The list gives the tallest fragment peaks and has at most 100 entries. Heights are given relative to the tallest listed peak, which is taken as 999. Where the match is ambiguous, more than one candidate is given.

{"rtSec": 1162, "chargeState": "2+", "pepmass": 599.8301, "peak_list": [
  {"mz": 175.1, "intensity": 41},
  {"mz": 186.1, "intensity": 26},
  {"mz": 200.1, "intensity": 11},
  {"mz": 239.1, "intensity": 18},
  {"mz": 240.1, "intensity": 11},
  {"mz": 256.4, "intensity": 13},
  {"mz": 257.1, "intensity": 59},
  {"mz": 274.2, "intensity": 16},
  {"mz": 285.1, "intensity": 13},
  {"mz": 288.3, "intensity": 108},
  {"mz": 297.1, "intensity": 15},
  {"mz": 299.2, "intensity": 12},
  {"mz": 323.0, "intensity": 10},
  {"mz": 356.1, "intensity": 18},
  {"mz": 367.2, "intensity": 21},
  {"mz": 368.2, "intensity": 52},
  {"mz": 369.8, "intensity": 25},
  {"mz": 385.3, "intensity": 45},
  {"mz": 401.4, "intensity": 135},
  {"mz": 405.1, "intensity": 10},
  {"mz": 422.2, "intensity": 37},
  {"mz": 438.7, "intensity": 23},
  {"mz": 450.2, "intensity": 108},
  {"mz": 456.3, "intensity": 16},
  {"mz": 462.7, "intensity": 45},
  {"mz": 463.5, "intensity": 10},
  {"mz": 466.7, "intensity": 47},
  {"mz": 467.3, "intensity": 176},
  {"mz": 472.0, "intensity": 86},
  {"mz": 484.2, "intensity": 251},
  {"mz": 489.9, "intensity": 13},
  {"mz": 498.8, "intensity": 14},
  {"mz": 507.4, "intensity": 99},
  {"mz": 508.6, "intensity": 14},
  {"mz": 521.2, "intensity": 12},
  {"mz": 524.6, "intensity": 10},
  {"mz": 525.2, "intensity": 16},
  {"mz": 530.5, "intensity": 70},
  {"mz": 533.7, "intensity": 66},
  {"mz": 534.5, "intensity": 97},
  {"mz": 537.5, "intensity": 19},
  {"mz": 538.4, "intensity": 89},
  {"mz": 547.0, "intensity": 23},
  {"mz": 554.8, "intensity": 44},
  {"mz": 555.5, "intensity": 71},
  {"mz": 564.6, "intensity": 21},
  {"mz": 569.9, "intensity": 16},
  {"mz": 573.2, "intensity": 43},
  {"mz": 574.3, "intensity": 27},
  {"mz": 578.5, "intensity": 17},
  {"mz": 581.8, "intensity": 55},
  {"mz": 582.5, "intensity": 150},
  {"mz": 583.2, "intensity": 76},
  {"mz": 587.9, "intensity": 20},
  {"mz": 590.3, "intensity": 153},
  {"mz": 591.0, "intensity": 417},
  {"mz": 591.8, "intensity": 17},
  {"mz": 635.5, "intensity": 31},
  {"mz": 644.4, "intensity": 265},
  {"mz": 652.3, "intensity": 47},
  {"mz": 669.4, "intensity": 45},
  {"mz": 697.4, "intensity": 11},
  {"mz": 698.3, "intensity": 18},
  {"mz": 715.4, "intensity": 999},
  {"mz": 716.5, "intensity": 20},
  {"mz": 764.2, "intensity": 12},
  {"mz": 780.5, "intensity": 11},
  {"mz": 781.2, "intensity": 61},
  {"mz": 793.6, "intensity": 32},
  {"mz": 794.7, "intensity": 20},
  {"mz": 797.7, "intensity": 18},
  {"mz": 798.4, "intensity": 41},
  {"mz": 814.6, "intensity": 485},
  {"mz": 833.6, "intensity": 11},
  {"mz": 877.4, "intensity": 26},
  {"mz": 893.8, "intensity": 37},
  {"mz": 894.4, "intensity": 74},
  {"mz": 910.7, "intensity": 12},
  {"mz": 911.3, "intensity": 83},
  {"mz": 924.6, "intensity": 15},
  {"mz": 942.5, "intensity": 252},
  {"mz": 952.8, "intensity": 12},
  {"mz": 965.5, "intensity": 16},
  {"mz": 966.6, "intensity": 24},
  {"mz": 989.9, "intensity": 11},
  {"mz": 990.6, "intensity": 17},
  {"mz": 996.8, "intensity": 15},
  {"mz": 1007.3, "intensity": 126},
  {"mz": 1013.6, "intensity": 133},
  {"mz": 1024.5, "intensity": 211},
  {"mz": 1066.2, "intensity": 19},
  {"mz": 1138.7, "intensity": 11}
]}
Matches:
* ANAQVANEIIR	99%
Modified residues: none; Chemical formula: C50H87N17O17; Theoretical neutral mass: 1197.6466 Da; Intensity explained: 69%; Bond coverage: 10 of 10
What each peak is: {"y1": 175.1, "b2": 186.1, "b3": 257.1, "y2": 288.3, "b4-H2O": 367.2, "b4-NH3": 368.2, "b4": 385.3, "y3": 401.4, "b5-NH3": 467.3, "y8^2": 472.0, "b5": 484.2, "y9^2": 507.4, "y4": 530.5, "b6-NH3": 538.4, "y10^2": 564.6, "prec-H2O^2": 591.0, "y5": 644.4, "b7-NH3": 652.3, "b7": 669.4, "y6": 715.4, "y6+i": 716.5, "b8-NH3": 781.2, "b8": 798.4, "y7": 814.6, "b9-NH3": 894.4, "b9": 911.3, "y8": 942.5, "y9": 1013.6, "b10": 1024.5}

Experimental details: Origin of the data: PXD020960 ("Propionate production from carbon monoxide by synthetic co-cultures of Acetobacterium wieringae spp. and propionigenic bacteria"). Species in the dataset: Acetobacterium wieringae and Anaerotignum neopropionicum DSM 3847. Experimental condition: strain: Acetobacterium wieringae strain JM + Anaerotignum neopropionicum DSM 3847; material: cell pellet; treatment: carbon monoxide with 20 mM acetate; medium: basal medium with 1 mM formate, 0.1 g/L yeast extract, 20 mM acetate, CO/N2/CO2 (50:30:20) headspace; time: day 4; extract: SDS lysate, in-gel trypsin digest; fraction: gel slice 2. The peptides come from proteins digested with trypsin. Acquisition details: instrument LTQ Orbitrap, fragmentation CID. Fragment m/z values are accurate only to about 0.5.